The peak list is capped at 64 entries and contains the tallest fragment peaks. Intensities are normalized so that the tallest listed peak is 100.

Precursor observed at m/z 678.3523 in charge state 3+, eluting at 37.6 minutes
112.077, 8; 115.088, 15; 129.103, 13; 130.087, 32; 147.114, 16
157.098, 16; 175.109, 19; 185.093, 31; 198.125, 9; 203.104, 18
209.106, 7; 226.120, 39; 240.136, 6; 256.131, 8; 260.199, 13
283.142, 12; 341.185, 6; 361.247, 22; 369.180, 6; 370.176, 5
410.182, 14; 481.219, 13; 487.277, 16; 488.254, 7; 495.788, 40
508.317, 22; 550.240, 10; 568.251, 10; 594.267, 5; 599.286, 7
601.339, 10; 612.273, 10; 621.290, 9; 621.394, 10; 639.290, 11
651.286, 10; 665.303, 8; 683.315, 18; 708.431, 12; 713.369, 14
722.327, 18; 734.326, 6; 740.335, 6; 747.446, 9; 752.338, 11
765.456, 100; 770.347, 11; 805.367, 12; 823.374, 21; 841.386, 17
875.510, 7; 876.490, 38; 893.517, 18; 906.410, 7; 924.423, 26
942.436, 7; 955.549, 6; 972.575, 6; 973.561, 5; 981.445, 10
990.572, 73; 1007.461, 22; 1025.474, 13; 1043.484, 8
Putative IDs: {"TTASNHASATTPQGSLFTLK": 0.99}
Theoretical neutral mass: 2032.0225 Da | Protein match: Leucine-rich repeat transmembrane protein FLRT1 (FLRT1, Q9NZU1) | Location: 394-413 | Protein's organism: Homo sapiens | Measured neutral mass: 2032.035 Da | Order taken from the database: A3-H6, S15-L16
Explained peaks:
112.077, 8 [unknown]; 115.088, 15 [unknown]; 129.103, 13 [y(1)-18]; 130.087, 32 [y(1)-17]; 147.114, 16 [y(1)]
157.098, 16 [unknown]; 175.109, 19 [a(2)]; 185.093, 31 [b(2)-18]; 198.125, 9 [int PQ-28]; 203.104, 18 [b(2)]
209.106, 7 [int HA]; 226.120, 39 [int PQ]; 240.136, 6 [unknown]; 256.131, 8 [b(3)-18]; 260.199, 13 [y(2)]
283.142, 12 [int PQG]; 341.185, 6 [unknown]; 361.247, 22 [y(3)]; 369.180, 6 [unknown]; 370.176, 5 [int PQGS]
410.182, 14 [int ASNH]; 481.219, 13 [unknown]; 487.277, 16 [y(9)-17^2]; 488.254, 7 [unknown]; 495.788, 40 [y(9)^2]
508.317, 22 [y(4)]; 550.240, 10 [unknown]; 568.251, 10 [unknown]; 594.267, 5 [b(6)-18]; 599.286, 7 [unknown]
601.339, 10 [unknown]; 612.273, 10 [b(6)]; 621.290, 9 [unknown]; 621.394, 10 [unknown]; 639.290, 11 [unknown]
651.286, 10 [unknown]; 665.303, 8 [b(7)-18]; 683.315, 18 [b(7)]; 708.431, 12 [y(6)]; 713.369, 14 [unknown]
722.327, 18 [unknown]; 734.326, 6 [unknown]; 740.335, 6 [unknown]; 747.446, 9 [y(7)-18]; 752.338, 11 [b(8)-18]
765.456, 100 [y(7)]; 770.347, 11 [b(8)]; 805.367, 12 [unknown]; 823.374, 21 [b(9)-18]; 841.386, 17 [b(9)]
875.510, 7 [y(8)-18]; 876.490, 38 [y(8)-17]; 893.517, 18 [y(8)]; 906.410, 7 [unknown]; 924.423, 26 [b(10)-18]
942.436, 7 [b(10)]; 955.549, 6 [unknown]; 972.575, 6 [unknown]; 973.561, 5 [unknown]; 981.445, 10 [unknown]
990.572, 73 [y(9)]; 1007.461, 22 [unknown]; 1025.474, 13 [b(11)-18]; 1043.484, 8 [b(11)]

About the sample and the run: Taxonomy: Homo sapiens. The digesting enzyme was trypsin. Fragmentation was done with HCD.